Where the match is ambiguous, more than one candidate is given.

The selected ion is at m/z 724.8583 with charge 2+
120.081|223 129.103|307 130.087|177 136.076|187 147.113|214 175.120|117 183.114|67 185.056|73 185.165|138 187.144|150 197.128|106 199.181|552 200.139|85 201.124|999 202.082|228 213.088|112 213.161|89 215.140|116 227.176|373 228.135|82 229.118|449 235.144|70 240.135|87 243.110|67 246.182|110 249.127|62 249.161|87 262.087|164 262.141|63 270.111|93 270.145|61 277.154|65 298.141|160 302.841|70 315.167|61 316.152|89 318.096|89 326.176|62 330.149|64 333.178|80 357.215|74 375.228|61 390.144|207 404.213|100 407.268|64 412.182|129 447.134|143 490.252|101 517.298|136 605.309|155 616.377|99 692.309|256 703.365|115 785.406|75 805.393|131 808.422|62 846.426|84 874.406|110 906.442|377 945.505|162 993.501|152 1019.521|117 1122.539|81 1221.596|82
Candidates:
#1 DLSNITISDDEVK: 99%
Formula: C60H101N15O26; Theoretical neutral mass: 1447.7042 Da; Bonds covered: 10 of 12; Protein match: Periplasmic chaperone PpiD (ppiD, B4EU57); Protein positions: 243-255; Protein's organism: Proteus mirabilis; Observed mass: 1447.702 Da
Fragment ions: 147.113: y1+; 246.182: y2+; 375.228: y3+; 490.252: y4+; 692.309: y6+; 805.393: y7+; 906.442: y8+; 1019.521: y9+; 229.118: b2+; 316.152: b3+; 129.103: y1-H2O+; 130.087: y1-NH3+; 357.215: y3-H2O+; 298.141: b3-H2O+; 412.182: b4-H2O+; 201.124: a2+; 315.167: LSN internal; 318.096: SDD internal; 447.134: SDDE internal
Likely co-fragmented peptide: IIVEANNGTEFLK/2 at m/z 724.39, with 227.176: b2+; 407.268: y3+; 808.422: y7+; 993.501: y9+; 1122.539: y10+

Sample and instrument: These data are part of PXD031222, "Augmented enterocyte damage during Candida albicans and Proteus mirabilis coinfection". Species listed for the study: Candida albicans and Proteus mirabilis HI4320. Digestion of the proteins employed trypsin. MS/MS acquired on Q Exactive HF.